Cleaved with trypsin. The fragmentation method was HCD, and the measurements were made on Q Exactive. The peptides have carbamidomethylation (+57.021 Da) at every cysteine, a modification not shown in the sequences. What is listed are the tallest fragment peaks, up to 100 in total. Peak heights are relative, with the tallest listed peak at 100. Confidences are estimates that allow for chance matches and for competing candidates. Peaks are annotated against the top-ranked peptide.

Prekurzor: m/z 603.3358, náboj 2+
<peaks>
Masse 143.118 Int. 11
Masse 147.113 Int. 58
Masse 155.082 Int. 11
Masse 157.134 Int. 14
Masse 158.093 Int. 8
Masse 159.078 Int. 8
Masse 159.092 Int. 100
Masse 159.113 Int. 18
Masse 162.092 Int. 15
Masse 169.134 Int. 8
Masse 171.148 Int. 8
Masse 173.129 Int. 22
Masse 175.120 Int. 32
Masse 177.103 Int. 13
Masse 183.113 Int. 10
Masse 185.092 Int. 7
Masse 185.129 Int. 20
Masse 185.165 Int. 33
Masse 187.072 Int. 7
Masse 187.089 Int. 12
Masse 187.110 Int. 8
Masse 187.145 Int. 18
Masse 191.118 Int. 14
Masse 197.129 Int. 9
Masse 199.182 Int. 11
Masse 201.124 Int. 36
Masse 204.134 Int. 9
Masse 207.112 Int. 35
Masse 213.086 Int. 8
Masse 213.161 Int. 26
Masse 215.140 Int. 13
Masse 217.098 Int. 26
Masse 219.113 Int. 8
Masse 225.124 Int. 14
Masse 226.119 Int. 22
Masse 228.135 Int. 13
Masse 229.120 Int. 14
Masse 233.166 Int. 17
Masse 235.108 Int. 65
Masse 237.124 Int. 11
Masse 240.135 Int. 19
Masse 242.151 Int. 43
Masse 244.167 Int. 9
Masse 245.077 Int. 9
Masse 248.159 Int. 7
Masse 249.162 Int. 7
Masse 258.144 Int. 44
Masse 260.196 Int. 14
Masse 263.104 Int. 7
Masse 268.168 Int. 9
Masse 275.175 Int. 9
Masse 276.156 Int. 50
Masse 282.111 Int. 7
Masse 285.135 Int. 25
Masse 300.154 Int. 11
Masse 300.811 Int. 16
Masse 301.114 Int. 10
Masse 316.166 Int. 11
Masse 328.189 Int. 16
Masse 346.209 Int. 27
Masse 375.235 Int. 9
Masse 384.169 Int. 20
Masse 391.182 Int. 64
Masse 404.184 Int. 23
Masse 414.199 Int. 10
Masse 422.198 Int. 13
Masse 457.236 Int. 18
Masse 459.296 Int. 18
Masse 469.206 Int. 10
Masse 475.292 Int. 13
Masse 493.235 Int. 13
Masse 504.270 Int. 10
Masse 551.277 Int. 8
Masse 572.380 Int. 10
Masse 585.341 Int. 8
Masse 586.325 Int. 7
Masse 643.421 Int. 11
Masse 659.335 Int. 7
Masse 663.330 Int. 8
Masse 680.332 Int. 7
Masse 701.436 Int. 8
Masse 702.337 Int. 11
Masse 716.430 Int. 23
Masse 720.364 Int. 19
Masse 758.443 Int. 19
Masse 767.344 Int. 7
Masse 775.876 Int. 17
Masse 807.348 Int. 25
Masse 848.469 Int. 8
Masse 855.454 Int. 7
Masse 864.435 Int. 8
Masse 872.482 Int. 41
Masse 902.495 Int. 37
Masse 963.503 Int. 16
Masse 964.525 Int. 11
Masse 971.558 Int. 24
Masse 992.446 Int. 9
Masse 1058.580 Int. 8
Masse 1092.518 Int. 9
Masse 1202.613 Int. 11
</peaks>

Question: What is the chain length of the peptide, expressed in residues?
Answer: It contains 11 residues.

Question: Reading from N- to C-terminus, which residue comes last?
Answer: K, lysine.

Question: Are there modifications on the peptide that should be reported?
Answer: Modifications to report: none.

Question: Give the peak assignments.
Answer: y1 (147.11); a2 (207.11); b2-H2O (217.10); b2 (235.11); y2-NH3 (258.14); y2 (275.18); int. DAL (300.15); int. NDA (301.11); b3-H2O (316.17); y3 (346.21); int. NDAL (414.20); y4 (459.30); y5 (572.38); y6 (643.42); y7 (758.44); y8-NH3 (855.45); y8 (872.48); y9 (971.56); y10 (1058.58)

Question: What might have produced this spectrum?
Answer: {"FSVNDALLAQK": 0.90}
Apparently also in the isolation window: HFHALGGWGELQNTIK/3 at m/z 603.31, with y2 (260.20); b2 (285.14); b3 (422.20); y4 (475.29); b4 (493.24); y6 (716.43); b7 (720.36); y8 (902.50); y11 (1202.61)